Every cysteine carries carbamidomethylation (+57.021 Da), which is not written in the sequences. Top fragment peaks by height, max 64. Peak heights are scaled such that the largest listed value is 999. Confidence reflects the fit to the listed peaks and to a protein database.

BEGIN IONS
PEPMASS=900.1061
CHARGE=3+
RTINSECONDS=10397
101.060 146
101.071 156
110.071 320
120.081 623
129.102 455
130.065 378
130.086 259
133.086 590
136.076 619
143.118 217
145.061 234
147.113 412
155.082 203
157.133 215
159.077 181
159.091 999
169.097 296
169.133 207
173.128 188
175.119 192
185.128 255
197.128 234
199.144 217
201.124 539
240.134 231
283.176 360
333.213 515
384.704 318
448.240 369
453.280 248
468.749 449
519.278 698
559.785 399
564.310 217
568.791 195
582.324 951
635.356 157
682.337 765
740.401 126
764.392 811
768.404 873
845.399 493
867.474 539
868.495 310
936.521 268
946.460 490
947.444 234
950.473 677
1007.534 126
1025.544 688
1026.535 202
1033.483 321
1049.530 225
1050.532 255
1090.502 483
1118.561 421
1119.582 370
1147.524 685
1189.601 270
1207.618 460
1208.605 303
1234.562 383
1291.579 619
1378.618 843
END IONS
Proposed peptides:
1. [Gln->pyro-Glu]-QAPGKGLEWVSAISGSGGSTYYADSVK: 99%
Mods: cyclisation to pyroglutamate on the N-terminus
Calculated mass: 2697.2922 Da
Bonds covered: 19 of 26
Protein match: Immunoglobulin heavy variable 3-23 (IGHV3-23, P01764)
Protein positions: 58-84
Organism: Homo sapiens
Precursor neutral mass: 2697.296 Da
Order not fixed by the main ion series: Q1-L7, S25-V26
Fragment assignments:
101.07  immonium Q
129.10  y1-H2O
130.09  y1-NH3
136.08  immonium Y
145.06  internal-SG
147.11  y1
155.08  a2
157.13  internal-AI-CO
159.08  internal-SA
159.09  immonium W
169.10  internal-AP
173.13  internal-IS-CO
185.13  internal-AI
201.12  internal-IS
283.18  internal-PGK
333.21  y3
448.24  y4
453.28  internal-PGKGL
519.28  y5
559.79  b11-H2O^2+
568.79  b11^2+
582.32  internal-PGKGLE
635.36  b7
682.34  y6
764.39  b8
845.40  y7
946.46  y8
950.47  b9
1033.48  y9
1049.53  b10
1050.53  b10 isotope
1090.50  y10
1118.56  b11-H2O
1147.52  y11
1189.60  b12-H2O
1207.62  b12
1234.56  y12
1291.58  y13
1378.62  y14

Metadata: The sample under study is from Homo sapiens. The sample was digested using trypsin. MS2 fragmentation method: HCD.